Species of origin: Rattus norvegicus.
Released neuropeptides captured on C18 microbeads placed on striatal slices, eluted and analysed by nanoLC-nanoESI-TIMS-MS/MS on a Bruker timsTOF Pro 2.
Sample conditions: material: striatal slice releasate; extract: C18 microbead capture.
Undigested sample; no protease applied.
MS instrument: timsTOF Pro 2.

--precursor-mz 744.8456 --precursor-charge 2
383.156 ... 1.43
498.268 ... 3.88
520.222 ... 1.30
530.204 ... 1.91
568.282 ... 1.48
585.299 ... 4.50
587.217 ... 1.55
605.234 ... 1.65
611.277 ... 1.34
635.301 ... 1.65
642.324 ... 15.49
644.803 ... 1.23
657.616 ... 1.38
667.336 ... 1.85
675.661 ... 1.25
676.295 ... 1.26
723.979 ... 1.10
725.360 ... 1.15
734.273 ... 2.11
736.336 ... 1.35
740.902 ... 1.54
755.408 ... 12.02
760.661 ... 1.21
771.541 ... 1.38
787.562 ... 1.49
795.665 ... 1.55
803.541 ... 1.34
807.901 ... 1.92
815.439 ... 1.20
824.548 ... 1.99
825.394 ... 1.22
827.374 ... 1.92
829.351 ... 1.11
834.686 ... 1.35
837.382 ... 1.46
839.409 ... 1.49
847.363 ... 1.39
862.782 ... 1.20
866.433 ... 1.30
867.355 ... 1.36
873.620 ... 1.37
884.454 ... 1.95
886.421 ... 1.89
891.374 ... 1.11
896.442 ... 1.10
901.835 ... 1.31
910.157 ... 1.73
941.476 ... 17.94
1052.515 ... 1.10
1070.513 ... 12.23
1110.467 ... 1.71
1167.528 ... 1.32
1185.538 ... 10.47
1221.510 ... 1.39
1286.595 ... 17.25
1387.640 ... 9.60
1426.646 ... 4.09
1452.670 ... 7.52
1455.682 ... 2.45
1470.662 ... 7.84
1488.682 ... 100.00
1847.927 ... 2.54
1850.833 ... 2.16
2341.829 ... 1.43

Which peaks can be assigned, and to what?
498.268 -> y(4), 585.299 -> y(5), 642.324 -> y(6), 755.408 -> y(7), 884.454 -> y(8), 941.476 -> y(9), 1070.513 -> y(10), 1185.538 -> y(11), 1286.595 -> y(12), 1387.640 -> y(13), 605.234 -> b(6), 734.273 -> b(7), 847.363 -> b(8), 568.282 -> y(5)-17, 866.433 -> y(8)-18, 1052.515 -> y(10)-18, 1167.528 -> y(11)-18, 635.301 -> y(12)-17^2, 530.204 -> b(5)-18, 587.217 -> b(6)-18, 829.351 -> b(8)-18, 1110.467 -> b(11)-18, 736.336 -> prec-17^2, 1488.682 -> prec

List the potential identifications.
TTTDEGELGSHSVR
Estimated confidence: almost certain

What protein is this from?
Microtubule-associated protein 2 (Map2, P15146), residues 1304 to 1317.

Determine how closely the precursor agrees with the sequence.
The computed m/z is 744.8499; the error is therefore -5.8 ppm.